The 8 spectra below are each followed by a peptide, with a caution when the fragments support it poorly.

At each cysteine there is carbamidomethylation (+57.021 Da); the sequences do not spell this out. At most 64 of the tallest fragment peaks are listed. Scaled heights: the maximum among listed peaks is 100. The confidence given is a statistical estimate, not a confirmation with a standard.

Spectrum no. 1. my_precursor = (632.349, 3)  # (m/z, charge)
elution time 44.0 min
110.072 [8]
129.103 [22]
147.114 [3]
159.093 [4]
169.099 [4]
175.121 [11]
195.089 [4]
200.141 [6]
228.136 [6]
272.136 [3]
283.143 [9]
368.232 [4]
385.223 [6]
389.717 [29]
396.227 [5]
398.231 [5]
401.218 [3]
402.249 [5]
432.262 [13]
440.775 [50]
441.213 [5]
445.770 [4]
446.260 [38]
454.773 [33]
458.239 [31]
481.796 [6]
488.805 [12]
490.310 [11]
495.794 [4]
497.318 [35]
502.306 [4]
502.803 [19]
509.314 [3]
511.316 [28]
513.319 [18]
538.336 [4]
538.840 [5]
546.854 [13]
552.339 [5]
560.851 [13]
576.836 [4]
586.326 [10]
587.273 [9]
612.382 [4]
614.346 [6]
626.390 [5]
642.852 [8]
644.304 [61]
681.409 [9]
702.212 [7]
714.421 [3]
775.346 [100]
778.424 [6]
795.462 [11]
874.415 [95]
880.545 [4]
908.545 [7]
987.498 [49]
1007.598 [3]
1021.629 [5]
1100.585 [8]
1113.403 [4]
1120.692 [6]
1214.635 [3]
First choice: RDLKPANILVMGEGPER, near certain, 99%
Modifications: none
Monoisotopic mass: 1894.0095 Da
Explained intensity: 70%
Observed mass: 1894.025 Da
Assigned peaks:
110.072 [8] <n/a>
129.103 [22] <n/a>
147.114 [3] <n/a>
159.093 [4] <n/a>
169.099 [4] <internal PA>
175.121 [11] <y1>
195.089 [4] <n/a>
200.141 [6] <internal NI-CO>
228.136 [6] <internal NI>
272.136 [3] <b2>
283.143 [9] <internal PAN>
368.232 [4] <n/a>
385.223 [6] <b3>
389.717 [29] <b7-NH3^2>
396.227 [5] <internal PANI>
398.231 [5] <b7^2>
401.218 [3] <y3>
402.249 [5] <n/a>
432.262 [13] <n/a>
440.775 [50] <n/a>
441.213 [5] <y4-NH3>
445.770 [4] <b8-H2O^2>
446.260 [38] <b8-NH3^2>
454.773 [33] <b8^2>
458.239 [31] <y4>
481.796 [6] <n/a>
488.805 [12] <n/a>
490.310 [11] <n/a>
495.794 [4] <n/a>
497.318 [35] <n/a>
502.306 [4] <b9-H2O^2>
502.803 [19] <b9-NH3^2>
509.314 [3] <internal PANIL>
511.316 [28] <b9^2>
513.319 [18] <b4>
538.336 [4] <n/a>
538.840 [5] <n/a>
546.854 [13] <n/a>
552.339 [5] <b10-NH3^2>
560.851 [13] <b10^2>
576.836 [4] <n/a>
586.326 [10] <n/a>
587.273 [9] <n/a>
612.382 [4] <n/a>
614.346 [6] <n/a>
626.390 [5] <n/a>
642.852 [8] <n/a>
644.304 [61] <y6>
681.409 [9] <b6>
702.212 [7] <n/a>
714.421 [3] <n/a>
775.346 [100] <y7>
778.424 [6] <b7-NH3>
795.462 [11] <n/a>
874.415 [95] <y8>
880.545 [4] <a8>
908.545 [7] <b8>
987.498 [49] <y9>
1007.598 [3] <n/a>
1021.629 [5] <b9>
1100.585 [8] <y10>
1113.403 [4] <n/a>
1120.692 [6] <b10>
1214.635 [3] <y11>

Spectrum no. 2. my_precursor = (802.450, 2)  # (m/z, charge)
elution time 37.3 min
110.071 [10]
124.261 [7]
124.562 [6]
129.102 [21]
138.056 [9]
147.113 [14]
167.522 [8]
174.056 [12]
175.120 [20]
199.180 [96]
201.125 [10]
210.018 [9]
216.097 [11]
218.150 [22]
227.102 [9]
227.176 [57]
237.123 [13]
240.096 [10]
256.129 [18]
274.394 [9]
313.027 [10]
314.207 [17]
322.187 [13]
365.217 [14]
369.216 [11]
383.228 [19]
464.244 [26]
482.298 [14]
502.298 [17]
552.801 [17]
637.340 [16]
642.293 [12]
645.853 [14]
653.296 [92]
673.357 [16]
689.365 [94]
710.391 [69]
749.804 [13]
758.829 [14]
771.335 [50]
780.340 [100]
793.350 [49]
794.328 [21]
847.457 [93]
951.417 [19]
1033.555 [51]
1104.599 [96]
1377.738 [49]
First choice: LISSVASVHHANGLAK, near certain, 99%
Modifications: none
Monoisotopic mass: 1602.8842 Da
Explained intensity: 57%
Observed mass: 1602.885 Da
Assigned peaks:
110.071 [10] <Imm-H>
124.261 [7] <n/a>
124.562 [6] <n/a>
129.102 [21] <y1-H2O>
138.056 [9] <n/a>
147.113 [14] <y1>
167.522 [8] <n/a>
174.056 [12] <n/a>
175.120 [20] <n/a>
199.180 [96] <a2>
201.125 [10] <y2-NH3>
210.018 [9] <n/a>
216.097 [11] <n/a>
218.150 [22] <y2>
227.102 [9] <n/a>
227.176 [57] <b2>
237.123 [13] <n/a>
240.096 [10] <n/a>
256.129 [18] <n/a>
274.394 [9] <n/a>
313.027 [10] <n/a>
314.207 [17] <b3>
322.187 [13] <n/a>
365.217 [14] <n/a>
369.216 [11] <n/a>
383.228 [19] <b4-H2O>
464.244 [26] <n/a>
482.298 [14] <b5-H2O>
502.298 [17] <y5>
552.801 [17] <y11^2>
637.340 [16] <b13^2>
642.293 [12] <n/a>
645.853 [14] <y13^2>
653.296 [92] <n/a>
673.357 [16] <n/a>
689.365 [94] <y14^2>
710.391 [69] <y7>
749.804 [13] <n/a>
758.829 [14] <n/a>
771.335 [50] <n/a>
780.340 [100] <n/a>
793.350 [49] <n/a>
794.328 [21] <n/a>
847.457 [93] <y8>
951.417 [19] <n/a>
1033.555 [51] <y10>
1104.599 [96] <y11>
1377.738 [49] <y14>

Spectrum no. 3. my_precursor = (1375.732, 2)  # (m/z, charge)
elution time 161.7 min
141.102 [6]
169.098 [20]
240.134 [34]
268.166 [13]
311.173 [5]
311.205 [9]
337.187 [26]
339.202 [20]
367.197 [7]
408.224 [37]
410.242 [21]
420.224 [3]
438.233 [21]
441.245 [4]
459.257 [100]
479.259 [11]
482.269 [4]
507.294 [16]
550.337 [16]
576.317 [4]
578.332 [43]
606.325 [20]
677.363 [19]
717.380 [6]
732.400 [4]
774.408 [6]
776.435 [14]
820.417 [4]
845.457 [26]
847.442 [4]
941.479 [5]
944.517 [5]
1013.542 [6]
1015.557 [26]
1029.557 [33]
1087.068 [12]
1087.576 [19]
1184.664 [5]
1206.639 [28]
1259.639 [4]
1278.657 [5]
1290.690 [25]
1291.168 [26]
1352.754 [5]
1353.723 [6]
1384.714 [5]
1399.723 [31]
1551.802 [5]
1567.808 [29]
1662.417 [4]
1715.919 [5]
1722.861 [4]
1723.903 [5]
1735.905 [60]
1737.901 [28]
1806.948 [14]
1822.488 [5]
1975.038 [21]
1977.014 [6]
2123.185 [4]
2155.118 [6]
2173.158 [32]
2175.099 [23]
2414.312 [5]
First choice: VAPAPAAPTPAAPAPAPSWPLSSSVPSQK, very likely, 90%
Modifications: none
Monoisotopic mass: 2749.4439 Da
Explained intensity: 73%
Observed mass: 2749.449 Da
Assigned peaks:
141.102 [6] <internal AP-CO>
169.098 [20] <internal AP>
240.134 [34] <internal APA>
268.166 [13] <b3>
311.173 [5] <internal APAA>
311.205 [9] <n/a>
337.187 [26] <internal APAP>
339.202 [20] <b4>
367.197 [7] <internal APTP>
408.224 [37] <internal PAPAA>
410.242 [21] <n/a>
420.224 [3] <n/a>
438.233 [21] <internal PAAPT>
441.245 [4] <y4-H2O>
459.257 [100] <y4>
479.259 [11] <n/a>
482.269 [4] <n/a>
507.294 [16] <b6>
550.337 [16] <a7>
576.317 [4] <n/a>
578.332 [43] <b7>
606.325 [20] <n/a>
677.363 [19] <n/a>
717.380 [6] <n/a>
732.400 [4] <y7>
774.408 [6] <n/a>
776.435 [14] <b9>
820.417 [4] <n/a>
845.457 [26] <n/a>
847.442 [4] <n/a>
941.479 [5] <n/a>
944.517 [5] <b11>
1013.542 [6] <n/a>
1015.557 [26] <b12>
1029.557 [33] <y10>
1087.068 [12] <y22^2>
1087.576 [19] <y22^2 isotope>
1184.664 [5] <n/a>
1206.639 [28] <y25^2>
1259.639 [4] <n/a>
1278.657 [5] <n/a>
1290.690 [25] <y27^2>
1291.168 [26] <n/a>
1352.754 [5] <n/a>
1353.723 [6] <n/a>
1384.714 [5] <n/a>
1399.723 [31] <y13>
1551.802 [5] <n/a>
1567.808 [29] <y15>
1662.417 [4] <n/a>
1715.919 [5] <n/a>
1722.861 [4] <n/a>
1723.903 [5] <n/a>
1735.905 [60] <y17>
1737.901 [28] <n/a>
1806.948 [14] <y18>
1822.488 [5] <n/a>
1975.038 [21] <y20>
1977.014 [6] <n/a>
2123.185 [4] <n/a>
2155.118 [6] <y22-H2O>
2173.158 [32] <y22>
2175.099 [23] <b24-H2O>
2414.312 [5] <n/a>

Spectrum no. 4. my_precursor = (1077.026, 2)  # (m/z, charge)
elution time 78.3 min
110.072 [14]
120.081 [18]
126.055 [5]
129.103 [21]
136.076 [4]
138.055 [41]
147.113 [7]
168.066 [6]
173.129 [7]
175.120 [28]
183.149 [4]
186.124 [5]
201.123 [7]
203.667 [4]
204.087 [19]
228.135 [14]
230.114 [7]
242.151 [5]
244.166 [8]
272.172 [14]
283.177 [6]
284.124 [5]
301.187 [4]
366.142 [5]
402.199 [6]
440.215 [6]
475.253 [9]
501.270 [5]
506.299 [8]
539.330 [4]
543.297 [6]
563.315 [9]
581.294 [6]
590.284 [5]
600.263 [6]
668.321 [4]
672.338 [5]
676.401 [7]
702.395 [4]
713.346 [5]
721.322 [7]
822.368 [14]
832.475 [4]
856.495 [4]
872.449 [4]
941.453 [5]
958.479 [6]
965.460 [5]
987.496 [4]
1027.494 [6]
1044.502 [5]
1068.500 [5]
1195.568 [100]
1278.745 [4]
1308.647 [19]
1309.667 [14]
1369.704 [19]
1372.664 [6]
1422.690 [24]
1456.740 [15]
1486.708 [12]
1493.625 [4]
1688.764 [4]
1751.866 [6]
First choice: SSVQTDINLPYLTMDSSGPK, near certain, 99%
Modifications: none
Monoisotopic mass: 2152.0358 Da
Explained intensity: 41%
Observed mass: 2152.037 Da
Assigned peaks:
110.072 [14] <n/a>
120.081 [18] <n/a>
126.055 [5] <n/a>
129.103 [21] <y1-H2O>
136.076 [4] <Imm-Y>
138.055 [41] <n/a>
147.113 [7] <y1>
168.066 [6] <n/a>
173.129 [7] <n/a>
175.120 [28] <n/a>
183.149 [4] <n/a>
186.124 [5] <n/a>
201.123 [7] <n/a>
203.667 [4] <n/a>
204.087 [19] <n/a>
228.135 [14] <n/a>
230.114 [7] <n/a>
242.151 [5] <n/a>
244.166 [8] <y2>
272.172 [14] <n/a>
283.177 [6] <y3-H2O>
284.124 [5] <n/a>
301.187 [4] <y3>
366.142 [5] <n/a>
402.199 [6] <b4>
440.215 [6] <n/a>
475.253 [9] <y5>
501.270 [5] <n/a>
506.299 [8] <n/a>
539.330 [4] <n/a>
543.297 [6] <n/a>
563.315 [9] <n/a>
581.294 [6] <n/a>
590.284 [5] <y6>
600.263 [6] <b6-H2O>
668.321 [4] <n/a>
672.338 [5] <n/a>
676.401 [7] <n/a>
702.395 [4] <n/a>
713.346 [5] <b7-H2O>
721.322 [7] <y7>
822.368 [14] <y8>
832.475 [4] <n/a>
856.495 [4] <n/a>
872.449 [4] <n/a>
941.453 [5] <b9-NH3>
958.479 [6] <b9>
965.460 [5] <n/a>
987.496 [4] <n/a>
1027.494 [6] <n/a>
1044.502 [5] <n/a>
1068.500 [5] <precursor-NH3^2>
1195.568 [100] <y11>
1278.745 [4] <n/a>
1308.647 [19] <y12>
1309.667 [14] <n/a>
1369.704 [19] <n/a>
1372.664 [6] <n/a>
1422.690 [24] <y13>
1456.740 [15] <n/a>
1486.708 [12] <n/a>
1493.625 [4] <n/a>
1688.764 [4] <n/a>
1751.866 [6] <y16>

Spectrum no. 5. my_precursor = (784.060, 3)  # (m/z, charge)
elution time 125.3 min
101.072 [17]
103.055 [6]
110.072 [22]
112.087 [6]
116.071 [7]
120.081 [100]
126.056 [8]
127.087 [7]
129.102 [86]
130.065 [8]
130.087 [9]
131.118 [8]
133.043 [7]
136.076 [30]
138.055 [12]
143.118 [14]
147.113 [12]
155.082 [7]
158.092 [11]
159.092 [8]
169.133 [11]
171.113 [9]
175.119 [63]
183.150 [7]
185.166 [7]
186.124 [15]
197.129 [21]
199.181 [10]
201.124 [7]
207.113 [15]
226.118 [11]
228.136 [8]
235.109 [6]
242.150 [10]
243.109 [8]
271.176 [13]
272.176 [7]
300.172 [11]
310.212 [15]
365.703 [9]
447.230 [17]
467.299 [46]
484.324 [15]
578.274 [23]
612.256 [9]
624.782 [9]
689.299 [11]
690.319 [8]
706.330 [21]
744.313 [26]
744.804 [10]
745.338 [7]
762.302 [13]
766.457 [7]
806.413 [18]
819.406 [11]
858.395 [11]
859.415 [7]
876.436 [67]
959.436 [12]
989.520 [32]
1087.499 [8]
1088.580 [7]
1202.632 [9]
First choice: FSDNQLQEGKNVIGLQMGTNR at M+1, very likely, 85%
Modifications: none
Monoisotopic mass: 2348.1543 Da
Explained intensity: 39%
Observed mass: 2349.158 Da (M+1 peak)
Assigned peaks:
101.072 [17] <Imm-Q>
103.055 [6] <n/a>
110.072 [22] <n/a>
112.087 [6] <Imm-R-NH3>
116.071 [7] <n/a>
120.081 [100] <Imm-F>
126.056 [8] <n/a>
127.087 [7] <n/a>
129.102 [86] <n/a>
130.065 [8] <n/a>
130.087 [9] <n/a>
131.118 [8] <n/a>
133.043 [7] <n/a>
136.076 [30] <n/a>
138.055 [12] <n/a>
143.118 [14] <n/a>
147.113 [12] <n/a>
155.082 [7] <n/a>
158.092 [11] <y1-NH3>
159.092 [8] <n/a>
169.133 [11] <n/a>
171.113 [9] <n/a>
175.119 [63] <y1>
183.150 [7] <n/a>
185.166 [7] <n/a>
186.124 [15] <n/a>
197.129 [21] <n/a>
199.181 [10] <n/a>
201.124 [7] <n/a>
207.113 [15] <a2>
226.118 [11] <n/a>
228.136 [8] <n/a>
235.109 [6] <b2>
242.150 [10] <n/a>
243.109 [8] <n/a>
271.176 [13] <n/a>
272.176 [7] <n/a>
300.172 [11] <n/a>
310.212 [15] <n/a>
365.703 [9] <n/a>
447.230 [17] <y4>
467.299 [46] <n/a>
484.324 [15] <n/a>
578.274 [23] <y5>
612.256 [9] <n/a>
624.782 [9] <n/a>
689.299 [11] <y6-NH3>
690.319 [8] <n/a>
706.330 [21] <y6>
744.313 [26] <n/a>
744.804 [10] <n/a>
745.338 [7] <n/a>
762.302 [13] <n/a>
766.457 [7] <n/a>
806.413 [18] <n/a>
819.406 [11] <n/a>
858.395 [11] <n/a>
859.415 [7] <y8-NH3>
876.436 [67] <y8>
959.436 [12] <n/a>
989.520 [32] <y9>
1087.499 [8] <n/a>
1088.580 [7] <y10>
1202.632 [9] <y11>

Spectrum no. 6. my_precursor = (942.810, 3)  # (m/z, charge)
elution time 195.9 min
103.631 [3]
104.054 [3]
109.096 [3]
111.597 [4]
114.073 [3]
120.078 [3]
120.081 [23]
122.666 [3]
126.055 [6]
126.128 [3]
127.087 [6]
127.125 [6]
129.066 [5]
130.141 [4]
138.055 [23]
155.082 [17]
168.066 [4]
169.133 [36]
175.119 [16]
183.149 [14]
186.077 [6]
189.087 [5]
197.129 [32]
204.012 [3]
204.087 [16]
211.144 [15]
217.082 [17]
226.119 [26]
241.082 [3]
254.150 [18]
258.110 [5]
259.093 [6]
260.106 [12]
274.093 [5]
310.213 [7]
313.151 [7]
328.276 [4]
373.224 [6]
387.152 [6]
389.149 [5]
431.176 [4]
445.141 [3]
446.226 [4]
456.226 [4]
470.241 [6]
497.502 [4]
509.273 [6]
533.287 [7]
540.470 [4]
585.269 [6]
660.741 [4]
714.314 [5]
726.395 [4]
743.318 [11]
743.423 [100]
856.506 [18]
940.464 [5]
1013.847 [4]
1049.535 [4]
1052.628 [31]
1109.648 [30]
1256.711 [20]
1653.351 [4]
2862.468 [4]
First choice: TDVDPQSPVMQEEIFGPVLPIVCVR at M+1, likely, 80%; else TDVDPQSPVMQ[Deamidated]EEIFGPVLPIVCVR, long shot, 10%
Observed mass: 2825.408 Da (M+1 peak)
Assigned peaks, assuming the first:
103.631 [3] <n/a>
104.054 [3] <Imm-M>
109.096 [3] <n/a>
111.597 [4] <n/a>
114.073 [3] <n/a>
120.078 [3] <n/a>
120.081 [23] <Imm-F>
122.666 [3] <n/a>
126.055 [6] <n/a>
126.128 [3] <n/a>
127.087 [6] <internal GP-CO>
127.125 [6] <n/a>
129.066 [5] <n/a>
130.141 [4] <n/a>
138.055 [23] <n/a>
155.082 [17] <internal GP>
168.066 [4] <n/a>
169.133 [36] <internal PV-CO>
175.119 [16] <y1>
183.149 [14] <internal LP-CO>
186.077 [6] <n/a>
189.087 [5] <a2>
197.129 [32] <internal PV>
204.012 [3] <n/a>
204.087 [16] <n/a>
211.144 [15] <internal LP>
217.082 [17] <b2>
226.119 [26] <internal PQ>
241.082 [3] <internal EE-H2O>
254.150 [18] <internal GPV>
258.110 [5] <internal QE>
259.093 [6] <internal EE>
260.106 [12] <internal MQ>
274.093 [5] <n/a>
310.213 [7] <internal PVL>
313.151 [7] <internal PQS>
328.276 [4] <n/a>
373.224 [6] <n/a>
387.152 [6] <internal QEE>
389.149 [5] <internal MQE>
431.176 [4] <b4>
445.141 [3] <n/a>
446.226 [4] <n/a>
456.226 [4] <internal PVMQ>
470.241 [6] <internal PIVC>
497.502 [4] <n/a>
509.273 [6] <internal PQSPV>
533.287 [7] <y4>
540.470 [4] <n/a>
585.269 [6] <internal PVMQE>
660.741 [4] <n/a>
714.314 [5] <internal PVMQEE>
726.395 [4] <y6-NH3>
743.318 [11] <b7>
743.423 [100] <y6>
856.506 [18] <y7>
940.464 [5] <n/a>
1013.847 [4] <n/a>
1049.535 [4] <n/a>
1052.628 [31] <y9>
1109.648 [30] <y10>
1256.711 [20] <y11>
1653.351 [4] <n/a>
2862.468 [4] <n/a>

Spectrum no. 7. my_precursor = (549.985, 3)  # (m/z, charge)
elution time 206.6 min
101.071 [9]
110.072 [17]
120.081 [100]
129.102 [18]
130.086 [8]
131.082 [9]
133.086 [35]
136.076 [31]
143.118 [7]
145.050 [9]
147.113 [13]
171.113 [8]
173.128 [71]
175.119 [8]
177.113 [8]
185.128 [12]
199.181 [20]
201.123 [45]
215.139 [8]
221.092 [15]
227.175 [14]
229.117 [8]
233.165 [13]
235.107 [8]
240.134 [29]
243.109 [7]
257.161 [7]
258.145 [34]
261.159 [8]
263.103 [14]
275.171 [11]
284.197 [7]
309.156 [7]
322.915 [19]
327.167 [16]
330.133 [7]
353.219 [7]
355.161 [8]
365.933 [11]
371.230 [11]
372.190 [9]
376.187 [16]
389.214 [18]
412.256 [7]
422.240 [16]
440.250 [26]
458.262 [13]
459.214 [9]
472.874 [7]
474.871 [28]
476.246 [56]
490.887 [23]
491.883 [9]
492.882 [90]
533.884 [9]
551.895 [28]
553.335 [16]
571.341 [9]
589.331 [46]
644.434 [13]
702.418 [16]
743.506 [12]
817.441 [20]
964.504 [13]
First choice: SLGSLILFDILSNQK, near certain, 99%
Modifications: none
Monoisotopic mass: 1646.9243 Da
Explained intensity: 61%
Observed mass: 1646.933 Da
Assigned peaks:
101.071 [9] <Imm-Q>
110.072 [17] <n/a>
120.081 [100] <Imm-F>
129.102 [18] <y1-H2O>
130.086 [8] <y1-NH3>
131.082 [9] <n/a>
133.086 [35] <n/a>
136.076 [31] <n/a>
143.118 [7] <internal LG-CO>
145.050 [9] <n/a>
147.113 [13] <y1>
171.113 [8] <internal LG>
173.128 [71] <a2>
175.119 [8] <n/a>
177.113 [8] <n/a>
185.128 [12] <n/a>
199.181 [20] <internal LI-CO>
201.123 [45] <b2>
215.139 [8] <n/a>
221.092 [15] <n/a>
227.175 [14] <internal LI>
229.117 [8] <internal DI>
233.165 [13] <internal LF-CO>
235.107 [8] <internal FD-CO>
240.134 [29] <b3-H2O>
243.109 [7] <internal NQ>
257.161 [7] <y2-H2O>
258.145 [34] <b3>
261.159 [8] <internal LF>
263.103 [14] <internal FD>
275.171 [11] <y2>
284.197 [7] <n/a>
309.156 [7] <n/a>
322.915 [19] <n/a>
327.167 [16] <b4-H2O>
330.133 [7] <n/a>
353.219 [7] <n/a>
355.161 [8] <n/a>
365.933 [11] <n/a>
371.230 [11] <internal LGSL>
372.190 [9] <y3-NH3>
376.187 [16] <internal LFD>
389.214 [18] <y3>
412.256 [7] <n/a>
422.240 [16] <n/a>
440.250 [26] <b5-H2O>
458.262 [13] <b5>
459.214 [9] <n/a>
472.874 [7] <n/a>
474.871 [28] <n/a>
476.246 [56] <y4>
490.887 [23] <n/a>
491.883 [9] <n/a>
492.882 [90] <n/a>
533.884 [9] <n/a>
551.895 [28] <n/a>
553.335 [16] <b6-H2O>
571.341 [9] <b6>
589.331 [46] <y5>
644.434 [13] <n/a>
702.418 [16] <y6>
743.506 [12] <n/a>
817.441 [20] <y7>
964.504 [13] <y8>

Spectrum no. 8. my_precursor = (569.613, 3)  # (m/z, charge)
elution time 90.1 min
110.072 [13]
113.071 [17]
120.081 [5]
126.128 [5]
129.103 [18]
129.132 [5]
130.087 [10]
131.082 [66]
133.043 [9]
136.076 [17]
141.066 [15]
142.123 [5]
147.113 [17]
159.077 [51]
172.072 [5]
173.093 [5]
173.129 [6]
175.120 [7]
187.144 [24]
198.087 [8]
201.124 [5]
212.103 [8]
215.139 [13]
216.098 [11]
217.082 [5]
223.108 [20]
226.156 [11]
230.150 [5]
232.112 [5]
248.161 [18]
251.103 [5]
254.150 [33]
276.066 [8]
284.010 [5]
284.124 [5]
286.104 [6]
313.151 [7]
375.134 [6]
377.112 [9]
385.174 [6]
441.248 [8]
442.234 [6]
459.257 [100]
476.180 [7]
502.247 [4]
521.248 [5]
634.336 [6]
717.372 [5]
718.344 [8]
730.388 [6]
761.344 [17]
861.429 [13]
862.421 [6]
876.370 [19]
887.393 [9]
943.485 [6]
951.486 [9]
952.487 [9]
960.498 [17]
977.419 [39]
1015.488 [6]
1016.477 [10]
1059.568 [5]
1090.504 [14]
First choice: GTLTDCVVMRDPNTK, near certain, 99%
Modifications: only the fixed ones
Monoisotopic mass: 1705.8127 Da
Explained intensity: 63%
Observed mass: 1705.817 Da
Assigned peaks:
110.072 [13] <n/a>
113.071 [17] <n/a>
120.081 [5] <n/a>
126.128 [5] <n/a>
129.103 [18] <y1-H2O>
129.132 [5] <n/a>
130.087 [10] <y1-NH3>
131.082 [66] <a2>
133.043 [9] <Imm-C(cam)>
136.076 [17] <n/a>
141.066 [15] <b2-H2O>
142.123 [5] <n/a>
147.113 [17] <y1>
159.077 [51] <b2>
172.072 [5] <n/a>
173.093 [5] <y3-NH3^2>
173.129 [6] <n/a>
175.120 [7] <n/a>
187.144 [24] <internal TL-CO>
198.087 [8] <internal NT-H2O>
201.124 [5] <n/a>
212.103 [8] <internal PN>
215.139 [13] <internal TL>
216.098 [11] <internal NT>
217.082 [5] <internal TD>
223.108 [20] <n/a>
226.156 [11] <n/a>
230.150 [5] <y2-H2O>
232.112 [5] <n/a>
248.161 [18] <y2>
251.103 [5] <n/a>
254.150 [33] <b3-H2O>
276.066 [8] <internal DC>
284.010 [5] <n/a>
284.124 [5] <n/a>
286.104 [6] <n/a>
313.151 [7] <internal PNT>
375.134 [6] <internal DCV>
377.112 [9] <internal TDC>
385.174 [6] <n/a>
441.248 [8] <y4-H2O>
442.234 [6] <y4-NH3>
459.257 [100] <y4>
476.180 [7] <internal TDCV>
502.247 [4] <internal VMRD>
521.248 [5] <n/a>
634.336 [6] <n/a>
717.372 [5] <n/a>
718.344 [8] <y12^2>
730.388 [6] <y6>
761.344 [17] <n/a>
861.429 [13] <y7>
862.421 [6] <n/a>
876.370 [19] <n/a>
887.393 [9] <n/a>
943.485 [6] <y8-NH3>
951.486 [9] <n/a>
952.487 [9] <n/a>
960.498 [17] <y8>
977.419 [39] <n/a>
1015.488 [6] <n/a>
1016.477 [10] <n/a>
1059.568 [5] <y9>
1090.504 [14] <n/a>

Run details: The sample was prepared from Homo sapiens. For these spectra the fragmentation method was HCD.